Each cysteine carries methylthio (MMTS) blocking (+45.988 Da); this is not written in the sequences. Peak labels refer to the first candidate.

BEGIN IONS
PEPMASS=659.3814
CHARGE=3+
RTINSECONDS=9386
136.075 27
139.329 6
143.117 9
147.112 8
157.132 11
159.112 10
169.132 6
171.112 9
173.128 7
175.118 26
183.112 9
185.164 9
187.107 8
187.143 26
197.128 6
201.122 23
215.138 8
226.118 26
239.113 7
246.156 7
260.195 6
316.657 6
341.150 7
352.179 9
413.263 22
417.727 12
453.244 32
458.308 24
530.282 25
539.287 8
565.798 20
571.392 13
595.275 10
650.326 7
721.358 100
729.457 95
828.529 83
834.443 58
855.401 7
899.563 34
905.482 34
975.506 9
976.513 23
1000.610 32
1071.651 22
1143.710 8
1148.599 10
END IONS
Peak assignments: 136.075 imm Y, 143.117 internal-AV-CO, 171.112 internal-AV, 173.128 internal-SL-CO, 175.118 y1, 183.112 internal-SL-H2O, 201.122 internal-SL, 246.156 y2, 316.657 b6-H2O^2, 352.179 b7-H2O^2, 417.727 b8^2, 453.244 b9^2, 458.308 y4, 530.282 b11-H2O^2, 539.287 b11^2, 565.798 b12-H2O^2, 571.392 y5, 650.326 b6, 721.358 b7, 729.457 y7, 828.529 y8, 834.443 b8, 899.563 y9, 905.482 b9, 976.513 b10, 1000.610 y10, 1071.651 y11, 1148.599 b12
Putative IDs: {"RYATASAIAATAVASLVLAR": "confident"}
Mods: none; Formula: C87H150N26O26; Theoretical neutral mass: 1975.1215 Da; Error: +0.5 ppm; Bonds covered: 12 of 19; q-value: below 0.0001; Observed mass: 1975.122 Da; Stretches of unproven order: R1-S6, A14-S15, V17-L18

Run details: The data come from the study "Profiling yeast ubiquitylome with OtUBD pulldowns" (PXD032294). The sample was prepared from Saccharomyces cerevisiae. Recorded for this sample: material: whole cell lysate, affinity pulldown eluate; medium: YPD; time: mid-exponential phase. Protease for the digest: trypsin. The instrument was Q Exactive.